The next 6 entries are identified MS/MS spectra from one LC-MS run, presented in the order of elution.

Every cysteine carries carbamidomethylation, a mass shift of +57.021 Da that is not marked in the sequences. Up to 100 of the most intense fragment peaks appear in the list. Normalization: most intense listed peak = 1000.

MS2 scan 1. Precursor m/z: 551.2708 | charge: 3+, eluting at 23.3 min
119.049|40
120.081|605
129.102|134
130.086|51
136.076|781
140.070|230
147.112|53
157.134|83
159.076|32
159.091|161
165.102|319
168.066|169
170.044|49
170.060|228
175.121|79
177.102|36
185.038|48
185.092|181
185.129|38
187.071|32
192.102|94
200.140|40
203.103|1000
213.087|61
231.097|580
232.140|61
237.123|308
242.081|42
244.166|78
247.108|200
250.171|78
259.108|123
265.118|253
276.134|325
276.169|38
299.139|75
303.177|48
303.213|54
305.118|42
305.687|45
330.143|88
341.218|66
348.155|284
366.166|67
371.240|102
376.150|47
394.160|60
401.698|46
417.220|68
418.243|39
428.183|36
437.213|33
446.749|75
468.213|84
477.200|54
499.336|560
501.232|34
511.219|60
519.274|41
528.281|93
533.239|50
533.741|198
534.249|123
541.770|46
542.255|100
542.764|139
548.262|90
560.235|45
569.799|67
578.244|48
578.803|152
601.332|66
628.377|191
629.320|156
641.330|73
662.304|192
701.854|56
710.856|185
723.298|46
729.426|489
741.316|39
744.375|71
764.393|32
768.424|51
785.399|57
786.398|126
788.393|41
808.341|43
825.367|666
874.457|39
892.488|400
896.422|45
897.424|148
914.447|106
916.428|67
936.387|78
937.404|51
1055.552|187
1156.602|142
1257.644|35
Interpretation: TEYTTYYTEPVRK at M+1 (confident)
Intensity explained: 49%
Protein: Uncharacterized protein (PSYICH_LOCUS8518, A0A9P0GG61)
Peaks accounted for:
| m/z | ion |
|---|---|
| 129.102 | y1-H2O |
| 130.086 | y1-NH3 |
| 136.076 | Y immonium |
| 147.112 | y1 |
| 203.103 | a2 |
| 213.087 | b2-H2O |
| 231.097 | b2 |
| 237.123 | int YT-CO |
| 247.108 | int YT-H2O |
| 250.171 | y4 2+ |
| 265.118 | int YT |
| 303.213 | y2 |
| 305.687 | y5-H2O 2+ |
| 366.166 | a3 |
| 376.150 | b3-H2O |
| 394.160 | b3 |
| 428.183 | int TYY |
| 446.749 | y7 2+ |
| 477.200 | b4-H2O |
| 499.336 | y4 |
| 519.274 | y8-H2O 2+ |
| 528.281 | y8 2+ |
| 569.799 | y9-H2O 2+ |
| 578.244 | b5-H2O |
| 578.803 | y9 2+ |
| 628.377 | y5 |
| 629.320 | y10 2+ |
| 701.854 | y11-H2O 2+ |
| 710.856 | y11 2+ |
| 729.426 | y6 |
| 741.316 | b6-H2O |
| 892.488 | y7 |
| 1055.552 | y8 |
| 1156.602 | y9 |
| 1257.644 | y10 |

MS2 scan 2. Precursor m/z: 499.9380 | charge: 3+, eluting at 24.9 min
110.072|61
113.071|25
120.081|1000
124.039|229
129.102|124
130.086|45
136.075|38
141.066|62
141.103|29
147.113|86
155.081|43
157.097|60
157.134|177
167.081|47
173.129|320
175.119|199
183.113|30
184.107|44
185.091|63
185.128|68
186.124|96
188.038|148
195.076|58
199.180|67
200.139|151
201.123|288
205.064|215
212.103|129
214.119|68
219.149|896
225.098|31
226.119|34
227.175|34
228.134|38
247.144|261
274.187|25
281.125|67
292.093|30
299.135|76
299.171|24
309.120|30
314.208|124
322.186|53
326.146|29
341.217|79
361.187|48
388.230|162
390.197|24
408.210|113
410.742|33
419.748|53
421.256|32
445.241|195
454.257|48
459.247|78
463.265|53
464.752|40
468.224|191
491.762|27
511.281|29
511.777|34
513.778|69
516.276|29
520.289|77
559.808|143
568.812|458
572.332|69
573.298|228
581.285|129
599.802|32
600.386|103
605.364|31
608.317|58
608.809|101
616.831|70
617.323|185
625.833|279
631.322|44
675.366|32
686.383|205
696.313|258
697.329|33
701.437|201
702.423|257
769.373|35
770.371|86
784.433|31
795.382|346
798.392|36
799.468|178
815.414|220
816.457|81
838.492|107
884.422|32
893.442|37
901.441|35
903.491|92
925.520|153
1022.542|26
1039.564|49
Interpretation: FVNPNSHTVIGGVR at M+1 (confident)
Intensity explained: 53%
Protein: DUF4806 domain-containing protein (PSYICH_LOCUS15768, A0A9P0GH87)
Peaks accounted for:
| m/z | ion |
|---|---|
| 110.072 | H immonium |
| 120.081 | F immonium |
| 129.102 | int GV-CO |
| 157.097 | int GV |
| 173.129 | int TV-CO |
| 175.119 | y1 |
| 183.113 | int TV-H2O |
| 184.107 | int NP-CO |
| 186.124 | int VN-CO |
| 201.123 | int TV |
| 212.103 | int NP |
| 214.119 | int VN |
| 219.149 | a2 |
| 225.098 | int SH |
| 228.134 | int IGG |
| 247.144 | b2 |
| 274.187 | y2 |
| 281.125 | int PNS-H2O |
| 299.135 | int PNS |
| 314.208 | int TVI |
| 326.146 | int NPN |
| 361.187 | b3 |
| 388.230 | y4 |
| 410.742 | y8-H2O 2+ |
| 419.748 | y8 2+ |
| 454.257 | y9-H2O 2+ |
| 463.265 | y9 2+ |
| 511.281 | y10-H2O 2+ |
| 511.777 | y10-NH3 2+ |
| 520.289 | y10 2+ |
| 559.808 | y11-H2O 2+ |
| 568.812 | y11 2+ |
| 600.386 | y6 |
| 616.831 | y12-H2O 2+ |
| 617.323 | y12-NH3 2+ |
| 625.833 | y12 2+ |
| 675.366 | y13 2+ |
| 838.492 | y8 |
| 925.520 | y9 |
| 1022.542 | y10-NH3 |
| 1039.564 | y10 |

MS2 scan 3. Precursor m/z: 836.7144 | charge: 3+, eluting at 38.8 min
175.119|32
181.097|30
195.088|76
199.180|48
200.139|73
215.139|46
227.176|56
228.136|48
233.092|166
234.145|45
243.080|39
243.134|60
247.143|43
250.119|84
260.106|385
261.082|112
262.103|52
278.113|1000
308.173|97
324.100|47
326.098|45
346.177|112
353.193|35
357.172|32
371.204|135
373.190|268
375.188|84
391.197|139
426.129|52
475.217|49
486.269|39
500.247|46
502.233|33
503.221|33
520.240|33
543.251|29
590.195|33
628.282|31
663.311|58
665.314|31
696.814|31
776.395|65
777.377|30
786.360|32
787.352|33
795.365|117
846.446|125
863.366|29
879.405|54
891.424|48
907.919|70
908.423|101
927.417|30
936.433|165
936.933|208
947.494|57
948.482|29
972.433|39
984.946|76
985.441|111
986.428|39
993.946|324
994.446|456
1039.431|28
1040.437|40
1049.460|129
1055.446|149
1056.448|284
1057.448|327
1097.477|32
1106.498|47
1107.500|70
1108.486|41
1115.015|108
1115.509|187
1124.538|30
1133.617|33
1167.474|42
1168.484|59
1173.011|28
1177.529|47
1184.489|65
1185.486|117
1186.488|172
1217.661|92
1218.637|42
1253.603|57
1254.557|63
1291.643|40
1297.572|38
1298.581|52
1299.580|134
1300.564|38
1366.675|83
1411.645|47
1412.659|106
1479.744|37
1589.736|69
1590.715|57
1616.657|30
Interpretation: YNIEN[Deamidated]GGPAPTHFTDDIYEHSK at M+2 (probable)
Intensity explained: 56%
Protein: phosphoglucomutase (alpha-D-glucose-1,6-bisphosphate-dependent) (PSYICH_LOCUS15297, A0A9P0GIZ6)
Peaks accounted for:
| m/z | ion |
|---|---|
| 200.139 | int NI-CO |
| 215.139 | int IE-CO |
| 228.136 | int NI |
| 234.145 | y2 |
| 243.134 | int IE |
| 250.119 | a2 |
| 260.106 | b2-H2O |
| 278.113 | b2 |
| 353.193 | y3-H2O |
| 371.204 | y3 |
| 373.190 | b3-H2O |
| 391.197 | b3 |
| 500.247 | y4 |
| 502.233 | b4-H2O |
| 503.221 | b4-NH3 |
| 520.240 | b4 |
| 663.311 | y5 |
| 776.395 | y6 |
| 786.360 | y13-H2O 2+ |
| 795.365 | y13 2+ |
| 879.405 | y15 2+ |
| 891.424 | y7 |
| 907.919 | y16 2+ |
| 908.423 | y16 2+ isotope |
| 927.417 | y17-H2O 2+ |
| 936.433 | y17 2+ |
| 936.933 | y17 2+ isotope |
| 984.946 | y18-H2O 2+ |
| 985.441 | y18-NH3 2+ |
| 993.946 | y18 2+ |
| 994.446 | y18 2+ isotope |
| 1049.460 | y19-H2O 2+ |
| 1097.477 | b11-H2O |
| 1106.498 | y20-NH3 2+ |
| 1107.500 | y9 |
| 1115.015 | y20 2+ |
| 1115.509 | b11 |
| 1254.557 | y10 |
| 1589.736 | y13 |

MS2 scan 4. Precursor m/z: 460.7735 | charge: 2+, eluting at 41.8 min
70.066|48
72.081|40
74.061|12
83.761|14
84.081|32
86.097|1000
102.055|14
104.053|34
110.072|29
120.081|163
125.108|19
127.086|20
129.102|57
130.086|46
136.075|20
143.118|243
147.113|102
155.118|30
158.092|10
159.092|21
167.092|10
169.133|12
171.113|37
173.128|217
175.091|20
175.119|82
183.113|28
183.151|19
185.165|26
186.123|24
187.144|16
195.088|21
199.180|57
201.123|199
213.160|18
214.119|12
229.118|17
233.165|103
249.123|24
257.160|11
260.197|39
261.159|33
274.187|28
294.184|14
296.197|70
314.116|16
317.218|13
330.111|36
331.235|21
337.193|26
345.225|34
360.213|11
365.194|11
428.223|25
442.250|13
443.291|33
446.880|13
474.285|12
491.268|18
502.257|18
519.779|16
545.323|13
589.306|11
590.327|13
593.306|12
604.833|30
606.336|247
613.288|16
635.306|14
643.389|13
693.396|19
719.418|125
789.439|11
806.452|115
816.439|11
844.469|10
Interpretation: LSLFNAVR at M+1 (confident)
Intensity explained: 69%
Protein: Transglutaminase-like domain-containing protein (PSYICH_LOCUS6504, A0A9P0CU23)
Peaks accounted for:
| m/z | ion |
|---|---|
| 72.081 | V immonium |
| 86.097 | L/I immonium |
| 120.081 | F immonium |
| 143.118 | int AV-CO |
| 158.092 | y1-NH3 |
| 171.113 | int AV |
| 173.128 | a2 |
| 175.119 | y1 |
| 183.113 | b2-H2O |
| 201.123 | b2 |
| 233.165 | int LF-CO |
| 257.160 | y2-NH3 |
| 261.159 | int LF |
| 274.187 | y2 |
| 296.197 | b3-H2O |
| 345.225 | y3 |
| 360.213 | y6 2+ |
| 589.306 | y5-NH3 |
| 606.336 | y5 |
| 719.418 | y6 |
| 806.452 | y7 |

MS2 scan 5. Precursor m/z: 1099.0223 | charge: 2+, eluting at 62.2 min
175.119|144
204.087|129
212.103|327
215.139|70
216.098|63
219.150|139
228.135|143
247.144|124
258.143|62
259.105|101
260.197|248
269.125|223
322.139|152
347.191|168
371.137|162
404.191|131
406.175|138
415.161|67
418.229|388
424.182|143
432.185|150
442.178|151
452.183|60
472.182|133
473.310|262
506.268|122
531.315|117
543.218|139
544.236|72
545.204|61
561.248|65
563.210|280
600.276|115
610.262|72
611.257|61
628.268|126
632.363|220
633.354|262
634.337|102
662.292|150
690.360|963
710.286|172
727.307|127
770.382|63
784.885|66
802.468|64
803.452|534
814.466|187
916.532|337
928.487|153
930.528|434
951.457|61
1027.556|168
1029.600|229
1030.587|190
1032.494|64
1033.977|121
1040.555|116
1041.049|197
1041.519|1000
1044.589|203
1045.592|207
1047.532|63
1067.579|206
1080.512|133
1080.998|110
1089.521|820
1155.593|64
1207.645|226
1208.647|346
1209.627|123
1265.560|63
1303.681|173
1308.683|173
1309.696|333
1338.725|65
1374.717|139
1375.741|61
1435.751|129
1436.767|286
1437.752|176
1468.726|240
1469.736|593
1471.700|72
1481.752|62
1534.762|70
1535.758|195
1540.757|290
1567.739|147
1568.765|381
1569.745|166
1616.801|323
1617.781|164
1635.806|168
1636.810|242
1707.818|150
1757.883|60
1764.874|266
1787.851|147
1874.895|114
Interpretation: TGYSGNFCTYQLLGCGGVLK at M+2 (probable)
Intensity explained: 35%
Protein: Cubilin (PSYICH_LOCUS4490, A0A9P0G9V9)
Peaks accounted for:
| m/z | ion |
|---|---|
| 259.105 | int SGN |
| 260.197 | y2 |
| 322.139 | b3 |
| 406.175 | int SGNF |
| 473.310 | y5 |
| 563.210 | b6-NH3 |
| 690.360 | y7 |
| 710.286 | b7-NH3 |
| 727.307 | b7 |
| 803.452 | y8 |
| 916.532 | y9 |
| 1027.556 | y10-NH3 |
| 1044.589 | y10 |
| 1045.592 | y10 isotope |
| 1089.521 | prec-NH3 2+ |
| 1207.645 | y11 |
| 1208.647 | y11 isotope |
| 1308.683 | y12 |
| 1309.696 | y12 isotope |
| 1468.726 | y13 |
| 1469.736 | y13 isotope |

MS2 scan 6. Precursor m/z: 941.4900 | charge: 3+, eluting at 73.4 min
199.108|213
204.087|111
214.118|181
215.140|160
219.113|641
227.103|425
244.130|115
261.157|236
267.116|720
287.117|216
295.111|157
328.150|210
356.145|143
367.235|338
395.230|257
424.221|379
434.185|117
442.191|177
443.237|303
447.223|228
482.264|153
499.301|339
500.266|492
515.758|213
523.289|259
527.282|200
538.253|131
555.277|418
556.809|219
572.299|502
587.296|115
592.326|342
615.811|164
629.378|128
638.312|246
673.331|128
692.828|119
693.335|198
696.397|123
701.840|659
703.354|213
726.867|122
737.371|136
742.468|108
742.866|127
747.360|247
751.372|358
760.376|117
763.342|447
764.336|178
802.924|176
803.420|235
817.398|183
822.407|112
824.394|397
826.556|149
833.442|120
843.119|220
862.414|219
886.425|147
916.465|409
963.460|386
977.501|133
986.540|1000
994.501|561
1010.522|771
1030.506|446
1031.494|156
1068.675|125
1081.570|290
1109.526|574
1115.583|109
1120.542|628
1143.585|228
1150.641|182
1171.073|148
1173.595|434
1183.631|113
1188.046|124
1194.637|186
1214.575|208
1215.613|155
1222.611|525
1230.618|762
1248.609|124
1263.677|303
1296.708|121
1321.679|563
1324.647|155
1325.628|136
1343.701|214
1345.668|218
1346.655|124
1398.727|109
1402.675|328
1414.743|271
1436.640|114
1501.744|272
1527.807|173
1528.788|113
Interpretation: YMPETNLPPLHIAIGPITVGCVNADK at M+2 (probable)
Intensity explained: 27%
Protein: Glutamyl-tRNA(Gln) amidotransferase subunit B, mitochondrial (PSYICH_LOCUS42, A0A9P0CET3)
Peaks accounted for:
| m/z | ion |
|---|---|
| 244.130 | y2-H2O |
| 267.116 | a2 |
| 295.111 | b2 |
| 328.150 | int PET |
| 442.191 | int PETN |
| 447.223 | y4 |
| 555.277 | int PETNL |
| 587.296 | y11 2+ |
| 615.811 | y12 2+ |
| 629.378 | int PPLHIA |
| 638.312 | b11-H2O 2+ |
| 763.342 | y7 |
| 862.414 | y8 |
| 963.460 | y9 |
| 986.540 | y19 2+ |
| 1150.641 | y22 2+ |
| 1173.595 | y11 |
| 1230.618 | y12 |
| 1263.677 | y24 2+ |
| 1343.701 | y13 |
| 1414.743 | y14 |
| 1527.807 | y15 |

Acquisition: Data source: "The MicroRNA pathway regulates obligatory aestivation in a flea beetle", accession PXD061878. Source species: Psylliodes chrysocephalus. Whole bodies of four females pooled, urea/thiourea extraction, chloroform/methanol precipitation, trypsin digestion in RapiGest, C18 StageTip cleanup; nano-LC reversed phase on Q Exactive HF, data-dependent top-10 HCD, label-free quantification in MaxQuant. Experimental condition: material: whole body, adult females (pool of 4). The peptides result from digestion with trypsin. Fragmented using HCD.